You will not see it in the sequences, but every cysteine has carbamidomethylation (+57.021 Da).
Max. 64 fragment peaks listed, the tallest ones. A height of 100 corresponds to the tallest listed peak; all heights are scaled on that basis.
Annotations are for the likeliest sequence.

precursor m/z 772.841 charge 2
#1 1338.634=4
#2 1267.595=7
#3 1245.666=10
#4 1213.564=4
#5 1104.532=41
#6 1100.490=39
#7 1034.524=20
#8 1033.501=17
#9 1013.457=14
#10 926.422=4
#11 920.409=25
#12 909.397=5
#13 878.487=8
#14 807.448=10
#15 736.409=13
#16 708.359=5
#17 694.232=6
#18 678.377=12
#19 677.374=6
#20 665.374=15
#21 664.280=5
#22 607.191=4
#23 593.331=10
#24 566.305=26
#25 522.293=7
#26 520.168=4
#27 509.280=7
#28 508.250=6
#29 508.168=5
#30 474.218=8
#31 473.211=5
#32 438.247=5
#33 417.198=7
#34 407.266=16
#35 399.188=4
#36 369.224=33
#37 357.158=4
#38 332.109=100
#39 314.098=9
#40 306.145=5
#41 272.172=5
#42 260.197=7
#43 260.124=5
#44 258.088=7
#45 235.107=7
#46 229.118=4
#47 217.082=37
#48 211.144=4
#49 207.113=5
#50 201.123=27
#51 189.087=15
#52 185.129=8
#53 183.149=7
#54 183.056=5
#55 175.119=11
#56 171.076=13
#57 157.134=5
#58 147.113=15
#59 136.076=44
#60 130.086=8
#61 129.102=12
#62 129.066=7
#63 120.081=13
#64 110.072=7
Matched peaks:
147.113 → y1
260.197 → y2
407.266 → y3
522.293 → y4
593.331 → y5
708.359 → y6
926.422 → y7
1013.457 → y8
1100.490 → y9
1213.564 → y10
217.082 → b2
332.109 → b3
129.102 → y1-H2O
130.086 → y1-NH3
909.397 → y7-NH3
314.098 → b3-H2O
189.087 → a2
508.168 → internal-SSW(+31.99)D
520.168 → internal-W(+31.99)DAD
120.081 → imm F
Sequence: TDDISSW(+31.99)DADFLK
Assignment confidence: 90%
Could also be: -
PTMs: dioxidation on W7
Bond coverage: 11 of 12
From protein: S-phase kinase-associated protein 1 (LOC118263681, S4WXF0)
Protein positions: 81-93
Protein's organism: Spodoptera frugiperda
Observed mass: 1543.667 Da
Stretches of unproven order: T1-D2

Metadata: Organisms in this study: Spodoptera frugiperda and Trichoplusia ni. Conditions of this sample: strain: Sf21; material: cells; extract: tryptic peptides, high pH reversed-phase prefractionated; method: MaxQuant Andromeda peak list, HCD FTMS. Enzymatic digestion was performed using trypsin. Where isotope peaks gave a fragment's charge, it was converted to its singly charged m/z.